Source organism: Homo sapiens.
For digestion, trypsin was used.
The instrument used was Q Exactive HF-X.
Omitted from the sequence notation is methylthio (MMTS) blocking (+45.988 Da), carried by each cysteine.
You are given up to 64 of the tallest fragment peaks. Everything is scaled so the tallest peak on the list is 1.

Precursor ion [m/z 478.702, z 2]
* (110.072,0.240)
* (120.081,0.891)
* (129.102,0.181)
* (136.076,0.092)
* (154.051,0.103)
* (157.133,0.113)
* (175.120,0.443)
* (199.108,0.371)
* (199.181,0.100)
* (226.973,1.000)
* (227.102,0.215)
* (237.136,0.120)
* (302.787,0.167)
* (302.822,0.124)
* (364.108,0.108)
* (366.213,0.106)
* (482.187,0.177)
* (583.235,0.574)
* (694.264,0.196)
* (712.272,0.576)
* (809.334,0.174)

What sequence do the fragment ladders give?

Taking the precursor at m/z 478.702 with its charge of 2+, we get a neutral mass of 955.389 Da.

Start at 19.018 (water plus a proton) and follow the y series from the C-terminus:
y1 175.120: +156.102 = R
y(n) 482.187: +307.067 = unidentified residues
y(n) 583.235: +101.048 = T
y(n) 712.272: +129.037 = E
y(n) 809.334: +97.062 = P
Between the last y ion and the whole peptide (MH+): 147.06 = F

Partial sequence: FPET(307.067 Da)R.

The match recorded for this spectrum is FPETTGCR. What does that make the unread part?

307.067 Da is TGC(+45.99), whose residues add up to 307.066.
Whole peptide: calculated 955.389 Da, measured 955.389.

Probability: 0.99
Peak annotations: immonium F (120.081) | y6 (712.272) | y5 (583.235) | y1 (175.120) | internal-PE-CO (199.108) | internal-PE (227.102) | y6-H2O (694.264) | y4 (482.187) | y7 (809.334) | y3-NH3 (364.108)